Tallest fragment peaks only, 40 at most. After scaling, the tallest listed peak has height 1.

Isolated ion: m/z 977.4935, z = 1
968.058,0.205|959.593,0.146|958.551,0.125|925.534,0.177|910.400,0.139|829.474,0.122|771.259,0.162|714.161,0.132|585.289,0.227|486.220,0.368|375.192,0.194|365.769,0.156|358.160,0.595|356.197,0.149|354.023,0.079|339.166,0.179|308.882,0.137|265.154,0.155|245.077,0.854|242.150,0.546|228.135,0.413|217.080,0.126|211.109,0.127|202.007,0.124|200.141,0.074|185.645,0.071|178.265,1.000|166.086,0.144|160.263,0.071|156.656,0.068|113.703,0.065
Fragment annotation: 166.09 (y1 +F); 265.15 (y2 +V); 245.08 (b2 +DE); 358.16 (b3 +I); 486.22 (b4 +Q); 585.29 (b5 +V); 217.08 (a2)
Candidate: DEIQVQVF
How sure: very strong, 99%
Other contenders: none
Mods: none; Chemical formula: C44H68N10O15; Calculated mass: 976.4866 Da; Precursor mass error: -0.3 ppm; Matched intensity: 35%; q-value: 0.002; Taxon: Homo sapiens; Measured neutral mass: 976.486 Da; Order taken from the database: D1-E2

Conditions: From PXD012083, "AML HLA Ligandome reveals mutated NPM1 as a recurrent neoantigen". Source organism: Homo sapiens. Sample conditions: clinical group: acute myeloid leukemia; extract: HLA-bound peptides (immunoprecipitation). The samples were not digested with a protease. Acquired with HCD fragmentation.